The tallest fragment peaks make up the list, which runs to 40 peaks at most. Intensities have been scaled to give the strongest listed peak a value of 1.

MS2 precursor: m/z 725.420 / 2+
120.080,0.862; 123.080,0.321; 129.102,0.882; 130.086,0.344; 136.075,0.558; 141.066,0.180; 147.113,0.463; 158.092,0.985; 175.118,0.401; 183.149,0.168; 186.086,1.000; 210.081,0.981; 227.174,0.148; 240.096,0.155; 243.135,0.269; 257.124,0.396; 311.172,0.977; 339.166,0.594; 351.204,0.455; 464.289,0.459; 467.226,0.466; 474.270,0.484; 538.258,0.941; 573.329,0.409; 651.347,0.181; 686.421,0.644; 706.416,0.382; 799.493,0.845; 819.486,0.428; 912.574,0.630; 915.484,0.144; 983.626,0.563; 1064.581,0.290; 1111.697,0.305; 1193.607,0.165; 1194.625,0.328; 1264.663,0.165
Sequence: (pyro)-QAGVQALILVGLER
Confidence: 0.99
Next best: none
Formula: C65H112N18O19
Calculated mass: 1448.8351 Da
Neutral mass: 1448.825 Da
Ion assignments:
ion	m/z
y(1)-NH3	158.09
y(1)	175.12
internal LI	227.17
b(3)	240.10
internal LE	243.14
a(4)	311.17
b(4)	339.17
b(5)	467.23
y(4)	474.27
b(6)	538.26
y(5)	573.33
b(7)	651.35
y(6)	686.42
y(7)	799.49
y(8)	912.57
y(9)	983.63
y(10)	1111.70

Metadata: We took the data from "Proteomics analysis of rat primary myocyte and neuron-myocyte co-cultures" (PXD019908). The origin of the sample is Rattus norvegicus. The proteins were cleaved with trypsin. Data acquired on Q Exactive.